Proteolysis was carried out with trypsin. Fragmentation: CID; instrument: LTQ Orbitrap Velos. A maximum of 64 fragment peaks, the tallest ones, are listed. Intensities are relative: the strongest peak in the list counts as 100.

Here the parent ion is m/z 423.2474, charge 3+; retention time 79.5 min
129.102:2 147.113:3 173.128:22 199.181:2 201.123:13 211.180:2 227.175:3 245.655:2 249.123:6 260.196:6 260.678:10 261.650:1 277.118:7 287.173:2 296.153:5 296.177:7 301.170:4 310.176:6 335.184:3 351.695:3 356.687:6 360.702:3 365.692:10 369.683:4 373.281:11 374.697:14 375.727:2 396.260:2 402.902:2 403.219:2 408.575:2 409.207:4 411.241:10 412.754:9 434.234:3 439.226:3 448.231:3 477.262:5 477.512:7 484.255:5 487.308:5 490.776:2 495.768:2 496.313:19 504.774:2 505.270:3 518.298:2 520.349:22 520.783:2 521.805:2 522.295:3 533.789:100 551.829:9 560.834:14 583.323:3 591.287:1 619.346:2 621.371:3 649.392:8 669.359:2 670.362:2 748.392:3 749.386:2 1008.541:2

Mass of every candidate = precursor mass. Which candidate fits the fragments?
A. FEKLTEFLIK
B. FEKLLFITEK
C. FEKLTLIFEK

It is A, FEKLTEFLIK.

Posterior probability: 0.99
Ions assigned:
147.113,y1
260.196,y2
373.281,y3
520.349,y4
260.678,y4^2
649.392,y5
375.727,y6^2
496.313,y8^2
560.834,y9^2
277.118,b2
518.298,b4
619.346,b5
310.176,b5^2
748.392,b6
374.697,b6^2
448.231,b7^2
1008.541,b8
504.774,b8^2
129.102,y1-H2O
487.308,y8-H2O^2
551.829,y9-H2O^2
301.170,b5-H2O^2
365.692,b6-H2O^2
439.226,b7-H2O^2
495.768,b8-H2O^2
249.123,a2
199.181,internal LI-CO
227.175,internal LI